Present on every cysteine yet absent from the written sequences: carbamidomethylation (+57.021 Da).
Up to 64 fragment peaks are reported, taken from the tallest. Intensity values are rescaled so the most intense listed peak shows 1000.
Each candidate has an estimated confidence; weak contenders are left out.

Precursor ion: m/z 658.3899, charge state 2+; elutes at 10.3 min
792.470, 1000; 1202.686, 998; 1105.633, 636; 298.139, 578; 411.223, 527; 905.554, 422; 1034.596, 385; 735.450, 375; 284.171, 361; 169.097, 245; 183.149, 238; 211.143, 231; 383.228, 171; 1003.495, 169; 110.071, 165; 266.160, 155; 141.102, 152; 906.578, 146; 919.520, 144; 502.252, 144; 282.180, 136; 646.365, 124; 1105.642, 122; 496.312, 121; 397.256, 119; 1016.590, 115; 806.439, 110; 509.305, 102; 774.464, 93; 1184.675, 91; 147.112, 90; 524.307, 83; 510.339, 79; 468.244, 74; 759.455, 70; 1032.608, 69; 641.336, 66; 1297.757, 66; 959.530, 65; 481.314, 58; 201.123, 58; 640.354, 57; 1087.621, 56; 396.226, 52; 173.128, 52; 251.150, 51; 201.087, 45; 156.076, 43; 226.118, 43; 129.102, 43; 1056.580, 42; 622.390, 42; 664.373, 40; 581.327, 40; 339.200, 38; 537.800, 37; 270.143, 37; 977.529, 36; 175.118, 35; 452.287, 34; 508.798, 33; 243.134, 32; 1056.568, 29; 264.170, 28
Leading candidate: LPAELGPQLLHK (confidence 0.99)
Modifications: none
Monoisotopic mass: 1314.7660 Da
Mass error: -0.5 ppm
Bond coverage: 10 of 11
Observed mass: 1314.765 Da
What each peak is: 147.112 = y1+, 284.171 = y2+, 397.256 = y3+, 510.339 = y4+, 735.450 = y6+, 792.470 = y7+, 905.554 = y8+, 1034.596 = y9+, 1105.633 = y10+, 1202.686 = y11+, 211.143 = b2+, 282.180 = b3+, 411.223 = b4+, 524.307 = b5+, 581.327 = b6+, 806.439 = b8+, 919.520 = b9+, 1032.608 = b10+, 129.102 = y1-H2O+, 266.160 = y2-H2O+, 1016.590 = y9-H2O+, 508.798 = y9-H2O++, 1087.621 = y10-H2O+, 1184.675 = y11-H2O+, 264.170 = b3-H2O+, 183.149 = a2+, 383.228 = a4+, 496.312 = a5+, 141.102 = int. PA-CO, 169.097 = int. PA, 201.087 = int. AE, 226.118 = int. PQ, 243.134 = int. EL, 251.150 = int. LH, 298.139 = int. PAE, 339.200 = int. PQL, 396.226 = int. LGPQ, 452.287 = int. PQLL, 468.244 = int. PAELG, 110.071 = H immonium

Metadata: Cleaved with trypsin. Acquisition was done on Orbitrap Fusion Lumos.